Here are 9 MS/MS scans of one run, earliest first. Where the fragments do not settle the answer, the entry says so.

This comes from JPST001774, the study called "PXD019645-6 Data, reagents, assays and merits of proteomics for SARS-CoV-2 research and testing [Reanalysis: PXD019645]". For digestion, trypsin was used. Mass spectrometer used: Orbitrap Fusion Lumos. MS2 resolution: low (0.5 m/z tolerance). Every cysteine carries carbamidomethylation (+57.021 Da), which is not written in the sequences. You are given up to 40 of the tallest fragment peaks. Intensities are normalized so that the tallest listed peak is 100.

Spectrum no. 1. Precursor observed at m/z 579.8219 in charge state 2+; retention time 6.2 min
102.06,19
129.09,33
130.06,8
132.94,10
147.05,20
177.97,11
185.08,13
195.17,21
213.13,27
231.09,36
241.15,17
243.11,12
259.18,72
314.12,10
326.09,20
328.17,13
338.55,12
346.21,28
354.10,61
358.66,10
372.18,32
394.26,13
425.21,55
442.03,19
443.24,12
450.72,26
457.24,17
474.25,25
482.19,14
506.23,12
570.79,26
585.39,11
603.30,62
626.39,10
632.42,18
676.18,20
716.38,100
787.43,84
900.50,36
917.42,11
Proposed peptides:
- ELEALKEAGAK (50%)
- EELALKEAGAK (45%)
Explained peaks (first sequence):
- 147.05: y1
- 346.21: y4
- 603.30: y6
- 716.38: y7
- 358.66: y7²⁺
- 787.43: y8
- 394.26: y8²⁺
- 243.11: b2
- 372.18: b3
- 129.09: y1-H2O
- 328.17: y4-H2O
- 457.24: y5-H2O
- 354.10: b3-H2O
- 425.21: b4-H2O
- 102.06: a1
- 570.79: p-H2O²⁺

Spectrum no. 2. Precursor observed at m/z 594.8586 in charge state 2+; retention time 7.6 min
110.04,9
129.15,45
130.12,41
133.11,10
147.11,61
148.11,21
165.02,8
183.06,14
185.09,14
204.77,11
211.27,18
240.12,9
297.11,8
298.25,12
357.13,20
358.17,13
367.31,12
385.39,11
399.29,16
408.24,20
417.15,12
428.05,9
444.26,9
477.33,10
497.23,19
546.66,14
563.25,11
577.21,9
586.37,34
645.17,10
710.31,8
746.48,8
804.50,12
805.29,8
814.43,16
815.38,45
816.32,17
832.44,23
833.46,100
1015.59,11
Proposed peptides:
- QRVIFTSPIK (95%)
Backbone bonds with an ion: 4 of 9
Order taken from the database: Q1-I4, F5-T6, P8-I9
Explained peaks:
- 147.11: y1
- 357.13: y3
- 444.26: y4
- 497.23: b4
- 832.44: b7
- 129.15: y1-H2O
- 367.31: b3-NH3
- 814.43: b7-H2O
- 815.38: b7-NH3
- 816.32: b7-NH3 M+1

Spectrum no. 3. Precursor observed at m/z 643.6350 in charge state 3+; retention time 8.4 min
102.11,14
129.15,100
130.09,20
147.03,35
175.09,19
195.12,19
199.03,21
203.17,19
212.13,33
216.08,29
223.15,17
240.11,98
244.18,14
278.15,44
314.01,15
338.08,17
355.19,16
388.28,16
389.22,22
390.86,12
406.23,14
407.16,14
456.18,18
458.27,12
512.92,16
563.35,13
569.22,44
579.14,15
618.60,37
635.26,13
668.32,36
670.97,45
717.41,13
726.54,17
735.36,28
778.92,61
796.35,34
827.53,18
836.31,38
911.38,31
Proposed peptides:
- EQDSESQTLDKVYQMK (99%)
Backbone bonds with an ion: 13 of 15
Order taken from the database: E1-Q2, S6-Q7
Explained peaks:
- 147.03: y1
- 278.15: y2
- 406.23: y3
- 569.22: y4
- 668.32: y5
- 796.35: y6
- 911.38: y7
- 456.18: y7²⁺
- 512.92: y8²⁺
- 563.35: y9²⁺
- 670.97: y11²⁺
- 735.36: y12²⁺
- 778.92: y13²⁺
- 836.31: y14²⁺
- 389.22: y3-NH3
- 726.54: y12-H2O²⁺
- 827.53: y14-H2O²⁺
- 240.11: b2-H2O

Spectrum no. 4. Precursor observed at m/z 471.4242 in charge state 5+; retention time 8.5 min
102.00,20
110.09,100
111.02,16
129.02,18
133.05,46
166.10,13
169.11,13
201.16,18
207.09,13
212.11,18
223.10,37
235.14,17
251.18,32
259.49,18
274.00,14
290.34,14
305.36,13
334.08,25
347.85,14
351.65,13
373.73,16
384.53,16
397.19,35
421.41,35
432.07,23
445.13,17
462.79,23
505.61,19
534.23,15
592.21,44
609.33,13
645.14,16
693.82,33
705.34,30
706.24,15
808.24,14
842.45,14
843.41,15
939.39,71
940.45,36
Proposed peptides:
- CPNVHCLSPVHIPHLCCPR (99%)
Backbone bonds with an ion: 9 of 18
Order taken from the database: C1-C6, L7-S8, H11-I12, C17-R19
Explained peaks:
- 432.07: y3
- 592.21: y4
- 705.34: y5
- 842.45: y6
- 939.39: y7
- 397.19: y9³⁺
- 645.14: y10²⁺
- 693.82: y11²⁺
- 462.79: y11³⁺
- 384.53: b6²⁺
- 133.05: a1
- 110.09: imm(H)
- 706.24: y5 M+1
- 940.45: y7 M+1

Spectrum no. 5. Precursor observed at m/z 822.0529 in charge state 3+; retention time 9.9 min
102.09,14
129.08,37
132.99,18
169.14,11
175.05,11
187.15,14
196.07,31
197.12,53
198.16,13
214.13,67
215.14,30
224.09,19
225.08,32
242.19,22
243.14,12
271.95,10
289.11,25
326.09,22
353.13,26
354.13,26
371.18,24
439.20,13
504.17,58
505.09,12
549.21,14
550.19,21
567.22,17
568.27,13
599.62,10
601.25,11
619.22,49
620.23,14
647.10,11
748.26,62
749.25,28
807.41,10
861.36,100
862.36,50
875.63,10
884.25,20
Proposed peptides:
- QIEITICKNDECVLEDNSQR (90%)
Backbone bonds with an ion: 9 of 19
Order taken from the database: Q1-I2, I4-I6, C7-V13, S18-Q19
Explained peaks:
- 175.05: y1
- 196.07: y3²⁺
- 504.17: y4
- 619.22: y5
- 748.26: y6
- 861.36: y7
- 884.25: y14²⁺
- 242.19: b2
- 371.18: b3
- 601.25: y5-H2O
- 224.09: b2-H2O
- 225.08: b2-NH3
- 353.13: b3-H2O
- 354.13: b3-NH3
- 567.22: b5-H2O
- 214.13: a2
- 505.09: y4 M+1
- 620.23: y5 M+1
- 749.25: y6 M+1
- 862.36: y7 M+1

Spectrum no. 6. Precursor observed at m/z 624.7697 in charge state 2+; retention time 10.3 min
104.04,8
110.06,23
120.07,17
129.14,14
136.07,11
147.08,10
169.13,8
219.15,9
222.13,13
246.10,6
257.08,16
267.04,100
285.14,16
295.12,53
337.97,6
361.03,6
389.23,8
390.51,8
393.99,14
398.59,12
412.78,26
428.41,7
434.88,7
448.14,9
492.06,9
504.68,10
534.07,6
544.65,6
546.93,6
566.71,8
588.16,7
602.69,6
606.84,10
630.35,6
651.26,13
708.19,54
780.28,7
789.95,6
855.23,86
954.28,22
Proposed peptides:
- MYVFGGMCGAR (99%)
Backbone bonds with an ion: 5 of 10
Order taken from the database: M1-Y2, G6-G9, A10-R11
Explained peaks:
- 246.10: y2
- 651.26: y6
- 708.19: y7
- 855.23: y8
- 428.41: y8²⁺
- 954.28: y9
- 295.12: b2
- 393.99: b3
- 285.14: y3-H2O
- 267.04: a2
- 120.07: imm(F)
- 136.07: imm(Y)

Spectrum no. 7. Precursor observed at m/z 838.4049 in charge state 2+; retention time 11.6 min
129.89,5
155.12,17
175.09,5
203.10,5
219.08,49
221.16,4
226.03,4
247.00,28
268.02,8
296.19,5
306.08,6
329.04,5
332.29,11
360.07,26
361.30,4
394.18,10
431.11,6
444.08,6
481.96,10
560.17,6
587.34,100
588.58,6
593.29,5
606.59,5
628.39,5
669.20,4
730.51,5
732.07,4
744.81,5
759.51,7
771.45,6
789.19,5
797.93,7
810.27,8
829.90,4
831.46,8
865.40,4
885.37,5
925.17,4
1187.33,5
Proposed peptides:
- M(+15.99)VIENELEDPAIMR (99%)
Backbone bonds with an ion: 7 of 13
Order taken from the database: M1-V2, E4-E6, E8-D9, P10-I12
Explained peaks:
- 175.09: y1
- 306.08: y2
- 587.34: y5
- 831.46: y7
- 247.00: b2
- 360.07: b3
- 732.07: b6
- 219.08: a2
- 332.29: a3

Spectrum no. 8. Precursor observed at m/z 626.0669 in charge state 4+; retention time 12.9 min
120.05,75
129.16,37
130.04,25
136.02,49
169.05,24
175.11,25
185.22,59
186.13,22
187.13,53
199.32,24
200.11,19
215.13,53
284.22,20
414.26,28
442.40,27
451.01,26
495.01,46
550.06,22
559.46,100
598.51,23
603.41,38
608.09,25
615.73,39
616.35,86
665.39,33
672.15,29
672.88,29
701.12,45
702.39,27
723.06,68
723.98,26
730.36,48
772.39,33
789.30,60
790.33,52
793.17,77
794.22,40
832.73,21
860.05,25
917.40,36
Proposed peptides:
- EGEYGKFFVTLLEAQADYHRK (99%)
Backbone bonds with an ion: 10 of 20
Order taken from the database: E1-G2, E3-F8, A16-D17, Y18-K21
Explained peaks:
- 603.41: y4
- 789.30: y6
- 917.40: y7
- 495.01: y8²⁺
- 559.46: y9²⁺
- 615.73: y10²⁺
- 672.15: y11²⁺
- 723.06: y12²⁺
- 772.39: y13²⁺
- 187.13: b2
- 793.17: b14²⁺
- 129.16: y1-H2O
- 169.05: b2-H2O
- 120.05: imm(F)
- 136.02: imm(Y)

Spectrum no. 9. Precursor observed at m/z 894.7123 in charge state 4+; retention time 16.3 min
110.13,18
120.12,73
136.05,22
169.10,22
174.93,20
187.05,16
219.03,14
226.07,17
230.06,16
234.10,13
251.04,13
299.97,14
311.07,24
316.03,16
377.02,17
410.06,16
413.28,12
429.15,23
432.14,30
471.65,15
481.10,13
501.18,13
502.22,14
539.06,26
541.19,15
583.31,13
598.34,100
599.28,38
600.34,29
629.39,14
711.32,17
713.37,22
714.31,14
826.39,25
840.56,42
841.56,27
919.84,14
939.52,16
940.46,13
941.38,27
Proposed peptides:
- RFQPALLDLSTVEDHNTQYFNFVELPAAALR (90%)
Backbone bonds with an ion: 10 of 30
Order taken from the database: R1-Q3, P4-L6, L9-F22, A27-L30
Explained peaks:
- 174.93: y1
- 501.18: y5
- 598.34: y6
- 711.32: y7
- 840.56: y8
- 939.52: y9
- 432.14: b3
- 713.37: b6
- 826.39: b7
- 941.38: b8
- 413.28: y4-NH3
- 583.31: b5-NH3
- 110.13: imm(H)
- 120.12: imm(F)
- 136.05: imm(Y)
- 599.28: y6 M+1
- 841.56: y8 M+1